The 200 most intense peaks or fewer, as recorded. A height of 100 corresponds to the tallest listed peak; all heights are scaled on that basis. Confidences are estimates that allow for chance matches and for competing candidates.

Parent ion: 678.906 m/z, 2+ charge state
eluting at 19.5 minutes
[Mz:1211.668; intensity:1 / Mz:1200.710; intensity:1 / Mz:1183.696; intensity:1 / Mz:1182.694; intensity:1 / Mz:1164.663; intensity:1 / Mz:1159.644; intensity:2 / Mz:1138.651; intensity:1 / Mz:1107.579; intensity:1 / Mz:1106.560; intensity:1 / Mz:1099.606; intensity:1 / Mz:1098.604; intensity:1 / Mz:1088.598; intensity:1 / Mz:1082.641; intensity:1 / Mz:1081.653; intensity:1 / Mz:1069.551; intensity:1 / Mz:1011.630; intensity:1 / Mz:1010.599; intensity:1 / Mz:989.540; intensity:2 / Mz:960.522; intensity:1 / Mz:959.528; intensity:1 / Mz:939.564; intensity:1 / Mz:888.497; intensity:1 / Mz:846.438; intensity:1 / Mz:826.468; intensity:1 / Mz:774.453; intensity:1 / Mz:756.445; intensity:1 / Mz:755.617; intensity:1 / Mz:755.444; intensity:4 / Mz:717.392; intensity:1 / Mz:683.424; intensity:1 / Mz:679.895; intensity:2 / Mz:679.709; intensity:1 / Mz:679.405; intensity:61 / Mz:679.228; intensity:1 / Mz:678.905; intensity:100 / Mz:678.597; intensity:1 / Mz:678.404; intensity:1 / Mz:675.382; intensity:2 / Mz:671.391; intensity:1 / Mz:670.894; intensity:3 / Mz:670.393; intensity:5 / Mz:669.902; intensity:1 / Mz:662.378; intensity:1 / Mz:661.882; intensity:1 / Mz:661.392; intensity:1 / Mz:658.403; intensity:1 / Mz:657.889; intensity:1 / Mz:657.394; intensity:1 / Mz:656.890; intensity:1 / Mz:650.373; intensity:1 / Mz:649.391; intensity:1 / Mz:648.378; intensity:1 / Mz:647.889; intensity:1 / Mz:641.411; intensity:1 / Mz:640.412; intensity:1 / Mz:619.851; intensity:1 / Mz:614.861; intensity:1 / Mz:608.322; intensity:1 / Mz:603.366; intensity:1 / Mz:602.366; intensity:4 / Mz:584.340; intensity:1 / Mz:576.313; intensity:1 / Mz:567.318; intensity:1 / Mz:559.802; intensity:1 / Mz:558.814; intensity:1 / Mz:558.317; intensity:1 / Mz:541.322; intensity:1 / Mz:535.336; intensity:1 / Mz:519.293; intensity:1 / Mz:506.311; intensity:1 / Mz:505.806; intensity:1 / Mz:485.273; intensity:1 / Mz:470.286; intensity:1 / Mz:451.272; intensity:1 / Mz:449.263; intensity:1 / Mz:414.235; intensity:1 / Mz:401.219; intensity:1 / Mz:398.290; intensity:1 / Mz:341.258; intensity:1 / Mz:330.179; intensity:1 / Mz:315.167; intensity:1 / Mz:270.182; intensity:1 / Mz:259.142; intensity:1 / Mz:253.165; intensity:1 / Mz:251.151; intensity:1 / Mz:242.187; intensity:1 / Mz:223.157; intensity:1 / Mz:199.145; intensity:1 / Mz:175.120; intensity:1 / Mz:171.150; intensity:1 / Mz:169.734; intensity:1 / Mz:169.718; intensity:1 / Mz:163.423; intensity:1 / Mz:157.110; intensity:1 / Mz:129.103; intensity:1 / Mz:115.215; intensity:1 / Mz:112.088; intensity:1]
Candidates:
#1 KLRIEDALAATR	99%
Calculated monoisotopic mass: 1355.7885 Da; Explained intensity: 88%; From protein: Chaperonin GroEL (groEL, A0A8S0XW11); Organism: Acididesulfobacillus acetoxydans
Explained peaks: 175.12 is y1 +R; 602.37 is y6; 717.39 is y7 +D; 846.44 is y8 +E; 959.53 is y9 +I; 558.32 is y10(2+) +R; 614.86 is y11(2+) +L; 242.19 is b2 +KL; 398.29 is b3 +R; 640.41 is b5 +IE; 755.44 is b6 +D; 826.47 is b7 +A; 939.56 is b8 +L; 470.29 is b8(2+); 1010.60 is b9 +A; 505.81 is b9(2+); 1081.65 is b10 +A; 541.32 is b10(2+); 1182.69 is b11 +T; 157.11 is y1-18; 259.14 is y2-17; 330.18 is y3-17; 401.22 is y4-17; 1098.60 is y10-17; 1211.67 is y11-17; 1164.66 is b11-18; 669.90 is precursor-18(2+); 670.39 is precursor-17(2+); 678.91 is precursor(2+); 112.09 is immonium R-17; 506.31 is b9(2+) iso1; 558.81 is y10(2+) iso1; 603.37 is y6 iso1; 641.41 is b5 iso1; 670.89 is precursor-17(2+) iso1; 671.39 is precursor-17(2+) iso2; 679.41 is precursor(2+) iso1; 756.45 is b6 iso1; 1099.61 is y10-17 iso1; 1183.70 is b11 iso1

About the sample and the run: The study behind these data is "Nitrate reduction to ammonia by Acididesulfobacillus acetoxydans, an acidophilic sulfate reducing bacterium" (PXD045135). The sample was obtained from Acididesulfobacillus acetoxydans. For digestion, trypsin was used. Instrument and fragmentation method: Orbitrap Exploris 480, HCD.